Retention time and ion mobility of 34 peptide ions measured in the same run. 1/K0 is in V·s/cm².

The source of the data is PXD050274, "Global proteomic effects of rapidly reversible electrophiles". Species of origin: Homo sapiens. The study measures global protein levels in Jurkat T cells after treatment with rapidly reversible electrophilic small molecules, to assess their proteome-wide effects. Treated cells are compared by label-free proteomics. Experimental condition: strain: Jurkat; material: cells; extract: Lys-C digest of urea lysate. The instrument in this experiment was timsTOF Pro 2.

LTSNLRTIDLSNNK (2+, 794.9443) RT 25.9 min; 1/K0 = 1.069
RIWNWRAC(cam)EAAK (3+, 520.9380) RT 23.6 min; 1/K0 = 0.840
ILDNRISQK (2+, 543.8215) RT 17.8 min; 1/K0 = 0.885
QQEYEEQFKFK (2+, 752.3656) RT 25.9 min; 1/K0 = 1.042
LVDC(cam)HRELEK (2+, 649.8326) RT 15.3 min; 1/K0 = 0.929
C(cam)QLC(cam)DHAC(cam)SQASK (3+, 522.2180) RT 14.4 min; 1/K0 = 0.805
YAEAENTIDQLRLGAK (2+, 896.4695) RT 30.5 min; 1/K0 = 1.169
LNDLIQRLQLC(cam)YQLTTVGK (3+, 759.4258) RT 42.5 min; 1/K0 = 0.928
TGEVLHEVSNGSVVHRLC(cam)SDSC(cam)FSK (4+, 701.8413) RT 28.4 min; 1/K0 = 0.935
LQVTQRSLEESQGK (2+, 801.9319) RT 20.6 min; 1/K0 = 1.058
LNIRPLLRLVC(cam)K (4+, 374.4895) RT 36.5 min; 1/K0 = 0.722
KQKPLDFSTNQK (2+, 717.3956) RT 17.6 min; 1/K0 = 0.975
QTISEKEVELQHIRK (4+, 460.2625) RT 20.8 min; 1/K0 = 0.736
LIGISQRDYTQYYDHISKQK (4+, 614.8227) RT 29.4 min; 1/K0 = 0.842
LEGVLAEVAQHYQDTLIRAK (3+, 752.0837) RT 40.5 min; 1/K0 = 1.018
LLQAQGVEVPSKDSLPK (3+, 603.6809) RT 28.4 min; 1/K0 = 0.929
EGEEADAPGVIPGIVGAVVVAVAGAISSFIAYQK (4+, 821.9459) RT 57.2 min; 1/K0 = 1.041
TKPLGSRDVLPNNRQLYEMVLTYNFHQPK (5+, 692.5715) RT 37.0 min; 1/K0 = 0.984
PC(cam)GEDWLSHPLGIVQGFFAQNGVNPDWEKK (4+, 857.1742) RT 49.8 min; 1/K0 = 1.082
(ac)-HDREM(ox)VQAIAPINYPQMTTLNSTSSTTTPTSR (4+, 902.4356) RT 35.4 min; 1/K0 = 1.077
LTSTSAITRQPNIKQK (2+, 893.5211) RT 18.8 min; 1/K0 = 1.155
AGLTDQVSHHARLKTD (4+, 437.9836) RT 19.9 min; 1/K0 = 0.735
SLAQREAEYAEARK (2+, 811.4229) RT 19.1 min; 1/K0 = 1.069
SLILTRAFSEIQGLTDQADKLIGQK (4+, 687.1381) RT 50.1 min; 1/K0 = 0.905
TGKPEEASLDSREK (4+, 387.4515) RT 14.2 min; 1/K0 = 0.729
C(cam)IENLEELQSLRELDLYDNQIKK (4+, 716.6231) RT 38.9 min; 1/K0 = 0.946
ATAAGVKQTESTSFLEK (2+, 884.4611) RT 23.6 min; 1/K0 = 1.135
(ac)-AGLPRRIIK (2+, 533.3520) RT 24.7 min; 1/K0 = 0.898
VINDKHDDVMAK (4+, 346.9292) RT 15.2 min; 1/K0 = 0.715
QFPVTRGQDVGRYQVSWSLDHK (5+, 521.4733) RT 30.1 min; 1/K0 = 0.848
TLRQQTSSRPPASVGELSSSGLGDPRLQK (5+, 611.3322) RT 26.2 min; 1/K0 = 0.960
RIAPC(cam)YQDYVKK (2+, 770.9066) RT 22.0 min; 1/K0 = 1.034
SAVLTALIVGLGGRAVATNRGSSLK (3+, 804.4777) RT 41.3 min; 1/K0 = 1.075
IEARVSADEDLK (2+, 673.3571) RT 20.9 min; 1/K0 = 0.976